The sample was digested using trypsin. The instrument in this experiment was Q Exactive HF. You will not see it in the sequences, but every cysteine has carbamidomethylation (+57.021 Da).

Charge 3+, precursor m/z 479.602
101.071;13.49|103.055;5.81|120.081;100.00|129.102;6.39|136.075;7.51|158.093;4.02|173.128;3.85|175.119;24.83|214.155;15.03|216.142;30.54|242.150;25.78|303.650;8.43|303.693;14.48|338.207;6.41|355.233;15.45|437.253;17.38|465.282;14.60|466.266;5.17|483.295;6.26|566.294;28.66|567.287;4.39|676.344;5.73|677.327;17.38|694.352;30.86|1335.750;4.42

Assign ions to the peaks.
175.119: y(1), 437.253: y(3), 566.294: y(4), 694.352: y(5), 242.150: b(2), 355.233: b(3), 483.295: b(4), 158.093: y(1)-NH3, 676.344: y(5)-H2O, 677.327: y(5)-NH3, 338.207: b(3)-NH3, 465.282: b(4)-H2O, 466.266: b(4)-NH3, 101.071: a(1), 214.155: a(2), 120.081: immonium F, 136.075: immonium Y

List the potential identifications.
1. QILQLFQEYVR	99%

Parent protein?
PsaA (psaA, Q93D91), residues 178 to 188; it is shared, with other genes numbering 1.

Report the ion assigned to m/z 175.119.
Identity of m/z 175.119: y(1) - the last residue (R), charge 1+.